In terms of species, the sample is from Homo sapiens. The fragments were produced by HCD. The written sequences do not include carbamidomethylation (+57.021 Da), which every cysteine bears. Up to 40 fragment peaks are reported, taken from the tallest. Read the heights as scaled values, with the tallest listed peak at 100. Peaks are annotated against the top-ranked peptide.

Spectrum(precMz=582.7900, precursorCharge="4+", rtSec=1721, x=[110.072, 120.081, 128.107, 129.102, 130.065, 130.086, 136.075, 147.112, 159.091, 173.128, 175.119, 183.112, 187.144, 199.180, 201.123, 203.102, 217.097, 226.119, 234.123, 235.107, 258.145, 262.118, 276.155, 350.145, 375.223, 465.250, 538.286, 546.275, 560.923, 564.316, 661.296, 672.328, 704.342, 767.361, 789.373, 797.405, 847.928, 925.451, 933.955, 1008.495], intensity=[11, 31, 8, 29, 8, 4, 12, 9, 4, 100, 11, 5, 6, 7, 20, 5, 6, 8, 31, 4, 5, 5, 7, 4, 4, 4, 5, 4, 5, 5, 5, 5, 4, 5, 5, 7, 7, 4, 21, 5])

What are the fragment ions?
147.112 → y1 +K
276.155 → y2 +E
375.223 → y3 +V
538.286 → y4 +Y
767.361 → y6 +ND
1008.495 → y8 +QI
797.405 → y13++
847.928 → y14++ +T
933.955 → y16++ +GD
201.123 → b2 +TV
129.102 → y1-H2O
130.086 → y1-NH3
258.145 → y2-H2O
925.451 → y16-NH3++
183.112 → b2-H2O
173.128 → a2
234.123 → NF-CO internal
262.118 → NF internal
120.081 → immonium F
136.075 → immonium Y

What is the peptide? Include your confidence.
TVNFGDTEEAKKQINDYVEK
Estimated confidence: 99%
Other contenders: none found

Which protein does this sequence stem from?
Alpha-1-antitrypsin (SERPINA1, P01009), residues 168 to 187.